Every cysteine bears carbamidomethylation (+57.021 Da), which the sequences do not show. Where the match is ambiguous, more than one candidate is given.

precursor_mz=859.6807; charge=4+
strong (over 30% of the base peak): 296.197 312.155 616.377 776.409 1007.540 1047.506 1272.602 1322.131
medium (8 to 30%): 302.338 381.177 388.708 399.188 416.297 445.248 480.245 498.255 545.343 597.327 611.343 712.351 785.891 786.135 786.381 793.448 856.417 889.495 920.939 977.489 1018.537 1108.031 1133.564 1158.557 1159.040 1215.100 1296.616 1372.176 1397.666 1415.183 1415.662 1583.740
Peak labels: 416.297 [y3 +IKR], 545.343 [y4 +E], 616.377 [y5 +A], 776.409 [y6 +C], 388.708 [y6++], 889.495 [y7 +I], 445.248 [y7++], 1018.537 [y8 +E], 1133.564 [y9 +D], 1296.616 [y10 +Y], 1397.666 [y11 +T], 1583.740 [y13 +DA], 856.417 [y14++ +K], 920.939 [y15++ +E], 977.489 [y16++ +L], 1108.031 [y18++ +CT], 1158.557 [y19++ +T], 1215.100 [y20++ +L], 1272.602 [y21++ +D], 1322.131 [y22++ +V], 1415.183 [y24++ +SV], 1047.506 [y27+++ +PDV], 296.197 [b3 +VPV], 793.448 [b8], 1007.540 [b10 +VD], 312.155 [internal-VPD], 399.188 [internal-PDVS], 498.255 [internal-PDVSV], 597.327 [internal-PDVSVV]
Assignment: VPVPDVSVVDLTCTLEKDATYDEICAEIKR
Estimated probability: 99%
Close rivals: nothing close
Modified residues: only the fixed ones; Elemental formula: C148H243N37O52S2; Precursor mass error: -0.4 ppm; Source protein: Glyceraldehyde-3-phosphate dehydrogenase (QR46_3453, A0A132NR14); Location: 235-264

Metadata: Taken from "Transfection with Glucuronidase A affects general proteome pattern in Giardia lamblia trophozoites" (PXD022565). The sample analysed here came from Giardia duodenalis assemblage B. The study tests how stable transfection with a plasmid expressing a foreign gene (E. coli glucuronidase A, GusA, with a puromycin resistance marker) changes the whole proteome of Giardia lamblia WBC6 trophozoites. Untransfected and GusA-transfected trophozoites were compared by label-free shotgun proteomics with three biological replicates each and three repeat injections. enzyme=trypsin. Spectra were recorded on Q Exactive HF using HCD fragmentation.